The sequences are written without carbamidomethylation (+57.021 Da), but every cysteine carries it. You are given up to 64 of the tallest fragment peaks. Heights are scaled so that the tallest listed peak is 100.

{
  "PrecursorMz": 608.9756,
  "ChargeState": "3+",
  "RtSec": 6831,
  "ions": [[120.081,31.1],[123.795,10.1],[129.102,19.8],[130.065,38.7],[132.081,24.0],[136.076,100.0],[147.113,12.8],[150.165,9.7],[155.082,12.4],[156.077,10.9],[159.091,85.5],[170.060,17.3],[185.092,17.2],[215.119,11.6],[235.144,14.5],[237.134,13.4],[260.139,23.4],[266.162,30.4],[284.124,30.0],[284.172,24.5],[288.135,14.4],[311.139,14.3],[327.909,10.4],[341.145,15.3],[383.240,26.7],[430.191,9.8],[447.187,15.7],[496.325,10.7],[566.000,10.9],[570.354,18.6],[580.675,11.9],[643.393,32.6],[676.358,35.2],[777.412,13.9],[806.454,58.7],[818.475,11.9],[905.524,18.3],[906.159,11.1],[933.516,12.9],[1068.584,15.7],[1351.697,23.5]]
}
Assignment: WTWPGEYVYFIVHK, confident, 99%
Mods: none
Molecular formula: C93H121N19O20
Error: +0.8 ppm
Share of listed intensity explained: 70%
Cleavages seen: 10 of 13
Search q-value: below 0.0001
Organism: Trichoplusia ni
Fragment annotation:
120.081,imm F
129.102,y1-H2O
136.076,imm Y
147.113,y1
155.082,int(PG)
159.091,imm W
237.134,int(VH)
260.139,a2
266.162,y2-H2O
284.124,int(PGE)
284.172,y2
288.135,b2
311.139,int(YF)
383.240,y3
447.187,int(PGEY)
496.325,y4
643.393,y5
676.358,y11^2
806.454,y6
905.524,y7
1068.584,y8
1351.697,y11

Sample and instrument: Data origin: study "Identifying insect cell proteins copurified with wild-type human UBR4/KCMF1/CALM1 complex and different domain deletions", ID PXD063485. The biological source of the sample is Trichoplusia ni. Experimental condition: strain: High Five cells; material: purified recombinant human UBR4/KCMF1/CALM1 complex with copurified insect proteins; extract: HisTrap affinity and size-exclusion purification. Digestion protease: trypsin. Peptides were fragmented with HCD and the spectra were recorded on Orbitrap Exploris 480.